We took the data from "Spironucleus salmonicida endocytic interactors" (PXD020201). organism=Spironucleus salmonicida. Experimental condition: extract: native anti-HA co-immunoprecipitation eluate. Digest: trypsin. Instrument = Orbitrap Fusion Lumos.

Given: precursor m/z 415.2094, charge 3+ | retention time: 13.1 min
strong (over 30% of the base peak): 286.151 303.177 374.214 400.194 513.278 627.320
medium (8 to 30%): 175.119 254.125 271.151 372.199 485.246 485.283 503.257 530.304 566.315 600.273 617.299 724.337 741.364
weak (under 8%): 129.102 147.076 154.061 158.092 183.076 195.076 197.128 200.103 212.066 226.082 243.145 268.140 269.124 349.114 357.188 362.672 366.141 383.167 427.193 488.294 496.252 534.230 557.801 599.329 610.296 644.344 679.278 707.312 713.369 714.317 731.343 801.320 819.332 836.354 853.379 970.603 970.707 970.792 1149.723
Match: NRELNNEAQR - 99%
Mods: none; Elemental formula: C48H82N20O19; Calculated monoisotopic mass: 1242.6065 Da; Error: -0.1 ppm; Backbone bonds with an ion: 8 of 9; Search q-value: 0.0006; Source protein: Chaperone protein DnaJ (SS50377_16409, V6LGZ6); Location: 106-115; Neutral mass: 1242.606 Da
Peak identities: 158.092 y1-NH3; 175.119 y1; 200.103 internal AQ; 254.125 b2-NH3; 271.151 b2; 286.151 y2-NH3; 303.177 y2; 357.188 y3-NH3; 362.672 b6-NH3++; 372.199 a3; 374.214 y3; 383.167 b3-NH3; 400.194 b3; 427.193 b7-NH3++; 485.246 y4-H2O; 485.283 a4; 496.252 b4-NH3; 503.257 y4; 513.278 b4; 599.329 a5; 600.273 y5-NH3; 610.296 b5-NH3; 617.299 y5; 627.320 b5; 713.369 a6; 714.317 y6-NH3; 724.337 b6-NH3; 731.343 y6; 741.364 b6; 853.379 b7-NH3